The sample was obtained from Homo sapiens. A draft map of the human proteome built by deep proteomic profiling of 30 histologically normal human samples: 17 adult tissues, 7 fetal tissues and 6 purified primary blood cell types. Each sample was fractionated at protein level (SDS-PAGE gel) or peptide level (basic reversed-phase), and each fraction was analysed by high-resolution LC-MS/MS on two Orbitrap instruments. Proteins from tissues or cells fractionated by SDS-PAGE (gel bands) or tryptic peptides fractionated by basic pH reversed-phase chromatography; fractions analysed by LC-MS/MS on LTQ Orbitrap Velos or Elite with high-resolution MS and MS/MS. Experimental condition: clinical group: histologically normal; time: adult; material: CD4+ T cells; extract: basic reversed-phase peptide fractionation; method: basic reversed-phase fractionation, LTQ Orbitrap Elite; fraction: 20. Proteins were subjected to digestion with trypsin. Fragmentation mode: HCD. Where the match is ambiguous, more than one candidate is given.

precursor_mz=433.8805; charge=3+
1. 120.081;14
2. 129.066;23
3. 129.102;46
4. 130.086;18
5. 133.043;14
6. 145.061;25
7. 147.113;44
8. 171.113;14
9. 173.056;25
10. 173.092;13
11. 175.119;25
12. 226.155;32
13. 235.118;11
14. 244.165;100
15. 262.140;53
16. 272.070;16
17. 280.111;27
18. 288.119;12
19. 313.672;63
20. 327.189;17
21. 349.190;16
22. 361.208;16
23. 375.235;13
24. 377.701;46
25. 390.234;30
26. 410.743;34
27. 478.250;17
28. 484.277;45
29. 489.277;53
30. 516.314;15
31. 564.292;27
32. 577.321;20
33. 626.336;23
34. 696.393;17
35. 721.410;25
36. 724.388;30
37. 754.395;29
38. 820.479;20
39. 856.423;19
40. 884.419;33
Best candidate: [Carbamyl]-EC[Carbamidomethyl]FVSRPHPK
Probability: 99%
Chemical formula: C56H86N18O16S
Calculated monoisotopic mass: 1298.6190 Da
Cleavages seen: 6 of 9
Species: Homo sapiens
Order not shown by the fragments: S5-H8
Identified fragments:
- 120.081: imm. F
- 129.102: y1-18
- 130.086: y1-17
- 133.043: imm. C(cam)
- 145.061: a1
- 147.113: y1
- 173.056: b1
- 226.155: y2-18
- 244.165: y2
- 361.208: y6^2+
- 410.743: y7^2+
- 478.250: internal SRPH
- 484.277: y8^2+
- 564.292: y9^2+
- 721.410: y6
- 820.479: y7